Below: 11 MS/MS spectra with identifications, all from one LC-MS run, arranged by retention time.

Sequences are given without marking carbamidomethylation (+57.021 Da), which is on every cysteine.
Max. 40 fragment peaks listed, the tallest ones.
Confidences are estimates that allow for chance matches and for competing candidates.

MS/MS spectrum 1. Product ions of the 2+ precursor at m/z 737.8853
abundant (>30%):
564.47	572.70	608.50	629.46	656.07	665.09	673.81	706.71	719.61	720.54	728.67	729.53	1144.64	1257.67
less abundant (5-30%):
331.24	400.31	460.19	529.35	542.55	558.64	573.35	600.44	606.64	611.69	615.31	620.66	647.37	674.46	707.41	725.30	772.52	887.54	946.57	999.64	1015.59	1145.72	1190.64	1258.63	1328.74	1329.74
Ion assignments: [(665.09, "b11++ or y11-H2O++"), (629.46, "b10++"), (673.81, "y11++"), (728.67, "prec-H2O++"), (1257.67, "b10+"), (1144.64, "b9+"), (1145.72, "b9+ iso1"), (1015.59, "b8+"), (400.31, "b3+"), (887.54, "b7+"), (1190.64, "y10+"), (946.57, "y8+"), (1329.74, "y11-NH3+"), (1258.63, "b10+ iso1"), (331.24, "y3+"), (1328.74, "b11+"), (529.35, "b4+"), (600.44, "b5+")]
Likeliest peptide: KRDEATWQEIAK
Reliability: 0.99
Lower-ranked matches: n/a

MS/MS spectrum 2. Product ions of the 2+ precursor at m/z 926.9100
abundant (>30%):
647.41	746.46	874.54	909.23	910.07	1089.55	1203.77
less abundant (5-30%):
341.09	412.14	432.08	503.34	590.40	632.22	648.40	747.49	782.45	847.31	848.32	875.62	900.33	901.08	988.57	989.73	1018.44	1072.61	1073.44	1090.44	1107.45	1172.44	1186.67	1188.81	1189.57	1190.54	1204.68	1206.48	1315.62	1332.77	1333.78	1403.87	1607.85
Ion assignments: [(647.41, "y7+"), (746.46, "y8+"), (1203.77, "y13+"), (874.54, "y10+"), (1089.55, "y12+"), (648.40, "y7+ iso1"), (988.57, "y11+"), (847.31, "b7-H2O+"), (503.34, "y5+"), (1090.44, "y12+ iso1"), (1204.68, "y13+ iso1"), (747.49, "y8+ iso1"), (590.40, "y6+"), (989.73, "y11+ iso1"), (1206.48, "b11+"), (875.62, "y10+ iso1"), (1332.77, "y14+"), (632.22, "b5-H2O+"), (1315.62, "y14-NH3+"), (432.08, "b3-H2O+"), (1018.44, "b9-H2O+"), (1072.61, "y12-NH3+"), (1333.78, "y14+ iso1"), (1073.44, "y12-NH3+ iso1"), (1186.67, "y13-NH3+"), (1607.85, "b16+"), (1403.87, "y15+"), (1107.45, "b10+"), (782.45, "y16++")]
Likeliest peptide: ECCAENTNGAVGSSAVVK
Reliability: 0.99
Lower-ranked matches: n/a

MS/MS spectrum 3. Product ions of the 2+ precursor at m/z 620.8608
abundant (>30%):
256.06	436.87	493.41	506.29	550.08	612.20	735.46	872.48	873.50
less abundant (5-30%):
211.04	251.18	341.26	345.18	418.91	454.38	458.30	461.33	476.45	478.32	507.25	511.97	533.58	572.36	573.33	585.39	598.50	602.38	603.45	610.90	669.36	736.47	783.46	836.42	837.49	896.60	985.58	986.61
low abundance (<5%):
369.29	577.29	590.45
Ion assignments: [(872.48, "y7+"), (436.87, "y7++"), (735.46, "y6+"), (493.41, "y8++"), (873.50, "y7+ iso1"), (550.08, "y9++"), (612.20, "prec-H2O++"), (256.06, "b3+"), (506.29, "b5+"), (572.36, "y5+"), (736.47, "y6+ iso1"), (985.58, "y8+"), (669.36, "b6+"), (478.32, "a5+"), (345.18, "y3+"), (585.39, "y10++"), (341.26, "a4+"), (507.25, "b5+ iso1"), (986.61, "y8+ iso1"), (573.33, "y5+ iso1"), (783.46, "b7+"), (458.30, "y4+"), (896.60, "b8+"), (369.29, "b4+")]
Likeliest peptide: AALIHYNLGIR
Reliability: 0.99
Lower-ranked matches: n/a

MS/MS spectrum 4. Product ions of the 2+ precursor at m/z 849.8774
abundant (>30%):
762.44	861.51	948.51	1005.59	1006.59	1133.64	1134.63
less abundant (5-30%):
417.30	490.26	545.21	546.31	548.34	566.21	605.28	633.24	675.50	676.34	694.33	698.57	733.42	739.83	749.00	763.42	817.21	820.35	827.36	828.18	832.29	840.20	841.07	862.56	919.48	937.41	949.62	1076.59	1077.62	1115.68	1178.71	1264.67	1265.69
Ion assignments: [(1005.59, "y9+"), (762.44, "y6+"), (1133.64, "y11+"), (1134.63, "y11+ iso1"), (1006.59, "y9+ iso1"), (861.51, "y7+"), (948.51, "y8+"), (676.34, "b7-H2O+"), (749.00, "y14++"), (1076.59, "y10+"), (919.48, "b10-H2O+"), (763.42, "y6+ iso1"), (820.35, "b9-H2O+"), (1264.67, "y12+"), (675.50, "y5+"), (949.62, "y8+ iso1"), (546.31, "y4+"), (417.30, "y3+"), (841.07, "prec-H2O++"), (1265.69, "y12+ iso1"), (733.42, "b8-H2O+"), (694.33, "b7+"), (698.57, "y13++"), (548.34, "b5-H2O+"), (605.28, "b6-H2O+"), (1077.62, "y10+ iso1"), (862.56, "y7+ iso1"), (566.21, "b5+"), (937.41, "b10+")]
Likeliest peptide: AMTMMGAGSVSEEELR
Reliability: 0.99
Lower-ranked matches: n/a

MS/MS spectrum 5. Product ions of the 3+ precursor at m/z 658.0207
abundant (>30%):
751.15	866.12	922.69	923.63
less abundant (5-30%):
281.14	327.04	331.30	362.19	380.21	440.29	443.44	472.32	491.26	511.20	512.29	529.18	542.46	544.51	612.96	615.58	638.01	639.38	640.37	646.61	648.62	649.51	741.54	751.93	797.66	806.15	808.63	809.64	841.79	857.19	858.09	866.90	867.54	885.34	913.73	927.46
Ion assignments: [(922.69, "y16++"), (866.12, "y15++"), (751.15, "y13++"), (808.63, "y14++"), (913.73, "b16++ or y16-H2O++"), (806.15, "b13++"), (867.54, "b7-H2O+"), (612.96, "y11++"), (615.58, "y16+++"), (741.54, "b12++"), (885.34, "b7+ or b15++"), (544.51, "y10++"), (443.44, "b7++"), (491.26, "y5+"), (841.79, "b14++"), (472.32, "b4+"), (362.19, "y4+")]
Likeliest peptide: KLDDYLHLIVRDEASGK
Reliability: 0.99
Lower-ranked matches: n/a

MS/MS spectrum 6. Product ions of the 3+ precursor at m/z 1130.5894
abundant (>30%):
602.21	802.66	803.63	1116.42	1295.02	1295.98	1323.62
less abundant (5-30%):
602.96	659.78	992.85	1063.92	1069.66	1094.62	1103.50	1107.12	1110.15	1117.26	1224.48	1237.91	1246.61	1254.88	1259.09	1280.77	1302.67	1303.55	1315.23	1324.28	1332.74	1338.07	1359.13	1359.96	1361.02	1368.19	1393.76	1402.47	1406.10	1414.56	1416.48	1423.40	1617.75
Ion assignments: [(1295.02, "b23++"), (802.66, "y7+"), (803.63, "y7+ iso1"), (602.21, "y5+"), (1224.48, "b12-H2O+ or y21++"), (1107.12, "y29+++"), (1414.56, "b14+"), (1103.50, "y19++"), (1368.19, "y24++"), (1094.62, "b20++")]
Likeliest peptide: AITELQASELEGATLFLREDREDTVLVNTR
Reliability: 0.90
Lower-ranked matches: n/a

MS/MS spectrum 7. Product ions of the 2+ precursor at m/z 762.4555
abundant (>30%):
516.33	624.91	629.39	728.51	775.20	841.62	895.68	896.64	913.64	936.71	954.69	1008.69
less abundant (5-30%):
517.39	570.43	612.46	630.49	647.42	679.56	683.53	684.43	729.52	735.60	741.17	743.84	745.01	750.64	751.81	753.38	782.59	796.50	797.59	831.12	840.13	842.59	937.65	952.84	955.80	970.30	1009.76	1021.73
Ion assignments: [(629.39, "y6+"), (516.33, "y5+"), (895.68, "b8+"), (728.51, "y7+"), (954.69, "y9+"), (1008.69, "b9+"), (841.62, "y8+"), (630.49, "y6+ iso1"), (683.53, "b6+"), (796.50, "b7+"), (517.39, "y5+ iso1"), (1009.76, "b9+ iso1"), (570.43, "b5+"), (842.59, "y8+ iso1"), (612.46, "y6-NH3+"), (955.80, "y9+ iso1"), (729.52, "y7+ iso1"), (797.59, "b7+ iso1"), (753.38, "prec-H2O++"), (684.43, "b6+ iso1")]
Likeliest peptide: IEDLVLLVLPTGNK
Reliability: 0.90
Lower-ranked matches: n/a

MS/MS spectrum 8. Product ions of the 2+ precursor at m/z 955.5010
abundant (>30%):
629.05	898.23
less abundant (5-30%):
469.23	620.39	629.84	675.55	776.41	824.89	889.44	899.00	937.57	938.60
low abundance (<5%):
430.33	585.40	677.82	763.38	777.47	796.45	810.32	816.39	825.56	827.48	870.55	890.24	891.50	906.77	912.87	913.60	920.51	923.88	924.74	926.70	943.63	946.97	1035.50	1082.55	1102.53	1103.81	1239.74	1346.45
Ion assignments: [(629.05, "y12++ or y7+"), (898.23, "y16++"), (776.41, "y8+"), (889.44, "y9+"), (777.47, "y8+ iso1"), (816.39, "y15++"), (1239.74, "y12-NH3+")]
Likeliest peptide: DYLFDPNRIFGAGGLVR
Reliability: 0.90
Lower-ranked matches: n/a

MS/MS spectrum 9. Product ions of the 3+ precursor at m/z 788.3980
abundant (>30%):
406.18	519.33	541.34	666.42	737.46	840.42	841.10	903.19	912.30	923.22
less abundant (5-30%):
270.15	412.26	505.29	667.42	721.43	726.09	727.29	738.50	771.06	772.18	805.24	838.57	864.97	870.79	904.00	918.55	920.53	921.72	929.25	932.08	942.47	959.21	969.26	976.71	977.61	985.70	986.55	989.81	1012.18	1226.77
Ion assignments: [(666.42, "y5+"), (912.30, "y16++"), (923.22, "b18++"), (406.18, "y3+"), (737.46, "y6+"), (519.33, "y4+"), (903.19, "y16-H2O++"), (541.34, "b6+"), (840.42, "b17-H2O++"), (838.57, "y7+"), (976.71, "y17++"), (805.24, "b16-H2O++"), (1226.77, "b12+"), (412.26, "b5+"), (270.15, "b3+"), (738.50, "y6+ iso1"), (1012.18, "y18++"), (667.42, "y5+ iso1")]
Likeliest peptide: AVVAAEPSCDILLDATAFLCAR
Reliability: 0.90
Lower-ranked matches: n/a

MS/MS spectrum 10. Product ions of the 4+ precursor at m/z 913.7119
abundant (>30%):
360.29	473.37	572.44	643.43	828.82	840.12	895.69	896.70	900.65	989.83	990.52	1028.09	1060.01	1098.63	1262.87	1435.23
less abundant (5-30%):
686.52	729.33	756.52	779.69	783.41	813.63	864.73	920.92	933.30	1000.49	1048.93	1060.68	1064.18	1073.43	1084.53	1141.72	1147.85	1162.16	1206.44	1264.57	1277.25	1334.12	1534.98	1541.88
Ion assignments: [(828.82, "y16++"), (473.37, "y4+ or b4+"), (572.44, "y5+ or b5+"), (900.65, "y9+"), (1262.87, "b23++"), (643.43, "y6+"), (360.29, "y3+"), (1060.01, "y20++"), (1048.93, "b19++"), (756.52, "y7+"), (813.63, "y8+"), (1334.12, "y25++")]
Likeliest peptide: IVPYVLSVDDLTSMMCTAVQNGEVESGLAVLQGR
Reliability: 0.90
Lower-ranked matches: n/a

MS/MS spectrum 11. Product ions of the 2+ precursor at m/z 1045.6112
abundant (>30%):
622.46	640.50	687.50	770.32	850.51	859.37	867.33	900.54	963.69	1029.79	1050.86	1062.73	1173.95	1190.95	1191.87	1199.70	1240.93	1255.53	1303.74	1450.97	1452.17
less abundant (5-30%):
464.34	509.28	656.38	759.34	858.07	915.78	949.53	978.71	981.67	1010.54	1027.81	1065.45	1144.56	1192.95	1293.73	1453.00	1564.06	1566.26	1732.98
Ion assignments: [(1450.97, "y12+"), (1190.95, "y10+"), (1191.87, "y10+ iso1"), (1062.73, "y9+"), (1303.74, "y11+"), (850.51, "y7+"), (1240.93, "b12+"), (1452.17, "y12+ iso1"), (963.69, "y8+"), (640.50, "b7+"), (900.54, "b9+"), (622.46, "b7-H2O+"), (1564.06, "y13+"), (1010.54, "b10-H2O+"), (509.28, "b6-H2O+")]
Likeliest peptide: LSASPALFIQVLQFMALIK
Reliability: 0.90
Lower-ranked matches: n/a

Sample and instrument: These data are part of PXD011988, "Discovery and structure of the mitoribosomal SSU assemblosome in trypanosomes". Sample origin: Trypanosoma brucei brucei TREU927. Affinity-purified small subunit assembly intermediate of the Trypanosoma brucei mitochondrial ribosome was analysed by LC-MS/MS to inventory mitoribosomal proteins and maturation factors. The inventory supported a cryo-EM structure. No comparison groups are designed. Sample conditions: strain: TREU927; material: affinity-purified mitoribosomal small subunit assembly intermediate. enzyme=trypsin. Instrument for these spectra: LTQ Orbitrap Elite. Low-resolution MS/MS; allow 0.5 m/z on fragment masses.